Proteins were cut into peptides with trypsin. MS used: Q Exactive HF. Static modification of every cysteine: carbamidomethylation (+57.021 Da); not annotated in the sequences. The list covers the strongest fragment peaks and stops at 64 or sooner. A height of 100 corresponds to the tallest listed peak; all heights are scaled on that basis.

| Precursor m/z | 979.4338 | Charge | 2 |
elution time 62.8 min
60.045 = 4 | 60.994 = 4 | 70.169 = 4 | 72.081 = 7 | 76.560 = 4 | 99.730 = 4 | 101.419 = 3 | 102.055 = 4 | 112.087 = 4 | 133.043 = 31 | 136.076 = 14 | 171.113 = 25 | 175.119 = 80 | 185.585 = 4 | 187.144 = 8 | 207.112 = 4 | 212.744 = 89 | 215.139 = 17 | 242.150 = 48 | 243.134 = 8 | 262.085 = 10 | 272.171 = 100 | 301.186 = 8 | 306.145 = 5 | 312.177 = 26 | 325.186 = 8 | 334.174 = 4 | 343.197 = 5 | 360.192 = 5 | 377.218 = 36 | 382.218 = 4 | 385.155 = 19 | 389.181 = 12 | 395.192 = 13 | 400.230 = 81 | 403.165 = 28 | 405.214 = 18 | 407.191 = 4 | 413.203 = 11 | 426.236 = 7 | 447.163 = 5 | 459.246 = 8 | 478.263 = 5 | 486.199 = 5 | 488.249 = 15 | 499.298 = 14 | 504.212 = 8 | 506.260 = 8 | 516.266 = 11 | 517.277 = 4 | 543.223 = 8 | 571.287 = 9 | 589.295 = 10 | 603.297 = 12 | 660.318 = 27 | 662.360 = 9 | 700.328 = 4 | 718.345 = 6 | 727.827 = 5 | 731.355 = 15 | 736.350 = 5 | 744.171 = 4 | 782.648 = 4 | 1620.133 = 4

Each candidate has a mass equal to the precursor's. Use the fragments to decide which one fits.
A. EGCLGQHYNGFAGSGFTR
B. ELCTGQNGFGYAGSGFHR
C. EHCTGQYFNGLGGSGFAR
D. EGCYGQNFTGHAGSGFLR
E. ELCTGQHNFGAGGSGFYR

B, sequence ELCTGQNGFGYAGSGFHR. b and y ions matched in the spectrum: 1 for A, 11 for B, 1 for C, 1 for D and 5 for E.

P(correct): 0.99
Annotated peaks:
  60.05 S immonium
  102.06 a1
  112.09 R-NH3 immonium
  133.04 C(cam) immonium
  136.08 Y immonium
  175.12 y1
  215.14 a2
  243.13 b2
  312.18 y2
  385.16 b3-H2O
  403.17 b3
  447.16 internal CTGQ
  459.25 y3
  486.20 b4-H2O
  504.21 b4
  516.27 y4
  543.22 b5-H2O
  603.30 y5
  660.32 y6
  727.83 y14^2
  731.36 y7